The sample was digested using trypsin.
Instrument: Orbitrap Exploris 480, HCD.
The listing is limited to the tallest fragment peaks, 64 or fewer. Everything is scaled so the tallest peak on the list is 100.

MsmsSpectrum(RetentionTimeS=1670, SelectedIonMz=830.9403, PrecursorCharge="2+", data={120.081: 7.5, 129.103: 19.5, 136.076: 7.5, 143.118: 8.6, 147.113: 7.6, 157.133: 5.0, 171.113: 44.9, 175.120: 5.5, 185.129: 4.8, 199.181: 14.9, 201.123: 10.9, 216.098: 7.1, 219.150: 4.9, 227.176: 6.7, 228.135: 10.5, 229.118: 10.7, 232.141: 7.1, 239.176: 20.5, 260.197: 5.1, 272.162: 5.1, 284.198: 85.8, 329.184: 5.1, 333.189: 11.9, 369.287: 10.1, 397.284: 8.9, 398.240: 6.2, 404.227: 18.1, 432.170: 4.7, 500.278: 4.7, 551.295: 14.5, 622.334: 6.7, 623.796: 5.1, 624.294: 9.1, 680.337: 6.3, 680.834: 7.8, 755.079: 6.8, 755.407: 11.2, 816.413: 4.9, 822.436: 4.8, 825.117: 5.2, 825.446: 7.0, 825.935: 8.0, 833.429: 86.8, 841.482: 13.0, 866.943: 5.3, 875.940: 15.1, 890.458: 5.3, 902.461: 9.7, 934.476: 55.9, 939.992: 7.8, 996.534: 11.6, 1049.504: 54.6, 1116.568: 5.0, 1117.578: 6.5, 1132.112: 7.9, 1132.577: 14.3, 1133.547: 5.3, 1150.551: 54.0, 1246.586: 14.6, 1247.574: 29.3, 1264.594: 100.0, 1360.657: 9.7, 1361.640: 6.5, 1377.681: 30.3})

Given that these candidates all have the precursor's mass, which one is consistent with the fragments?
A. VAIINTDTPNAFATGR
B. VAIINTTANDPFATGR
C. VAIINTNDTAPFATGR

A, VAIINTDTPNAFATGR. b and y ions matched to peaks: 15 for A, 12 for B and 12 for C.

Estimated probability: 99%
Identified fragments: y12 at 1264.59, y8 at 833.43, b3 at 284.20, y9 at 934.48, y10 at 1049.50, y11 at 1150.55, b2 at 171.11, y13 at 1377.68, y12-NH3 at 1247.57, y4 at 404.23, internal-II-CO at 199.18, y12-H2O at 1246.59, y5 at 551.30, y3 at 333.19, internal-IN at 228.14, a4 at 369.29, y13-NH3 at 1360.66, y12-NH3^2+ at 624.29, b4 at 397.28, a2 at 143.12, y13-NH3^2+ at 680.83, imm. F at 120.08, y2 at 232.14, internal-NT at 216.10, internal-II at 227.18, y6 at 622.33, y13-H2O^2+ at 680.34, y1 at 175.12, y12-H2O^2+ at 623.80, internal-INT at 329.18, internal-AI-CO at 157.13, internal-AI at 185.13